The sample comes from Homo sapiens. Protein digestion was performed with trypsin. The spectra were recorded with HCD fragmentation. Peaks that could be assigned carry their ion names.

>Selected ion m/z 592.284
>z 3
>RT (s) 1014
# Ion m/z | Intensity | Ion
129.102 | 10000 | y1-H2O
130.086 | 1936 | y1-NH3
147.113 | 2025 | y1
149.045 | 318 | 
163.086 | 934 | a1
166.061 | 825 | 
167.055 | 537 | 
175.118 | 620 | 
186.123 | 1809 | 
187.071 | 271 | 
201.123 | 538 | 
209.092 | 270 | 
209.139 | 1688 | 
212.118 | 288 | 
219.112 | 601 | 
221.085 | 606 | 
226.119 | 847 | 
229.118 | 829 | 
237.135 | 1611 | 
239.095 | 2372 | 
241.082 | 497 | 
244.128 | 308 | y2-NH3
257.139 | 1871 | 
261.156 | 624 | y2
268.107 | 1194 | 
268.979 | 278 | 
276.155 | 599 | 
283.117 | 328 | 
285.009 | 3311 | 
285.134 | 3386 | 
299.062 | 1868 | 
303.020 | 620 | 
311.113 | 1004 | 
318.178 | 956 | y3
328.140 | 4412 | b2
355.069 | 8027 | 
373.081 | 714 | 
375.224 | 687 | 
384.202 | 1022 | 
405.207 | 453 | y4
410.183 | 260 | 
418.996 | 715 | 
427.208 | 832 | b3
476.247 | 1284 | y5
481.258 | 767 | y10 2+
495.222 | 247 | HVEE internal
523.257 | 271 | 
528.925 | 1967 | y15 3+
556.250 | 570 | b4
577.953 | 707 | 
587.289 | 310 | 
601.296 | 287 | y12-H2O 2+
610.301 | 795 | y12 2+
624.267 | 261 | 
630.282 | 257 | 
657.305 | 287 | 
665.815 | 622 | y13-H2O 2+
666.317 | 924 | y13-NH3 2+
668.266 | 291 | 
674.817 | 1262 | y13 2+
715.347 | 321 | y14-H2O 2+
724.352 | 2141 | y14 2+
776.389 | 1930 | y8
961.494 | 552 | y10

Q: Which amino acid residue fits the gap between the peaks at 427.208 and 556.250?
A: Here the gap is 129.042, a match for glutamate (E) with its residue mass of 129.043.

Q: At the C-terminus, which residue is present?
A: Lysine, symbol K.

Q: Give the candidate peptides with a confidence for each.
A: (carb)-FHVEEEGKGKDASGNK (0.99)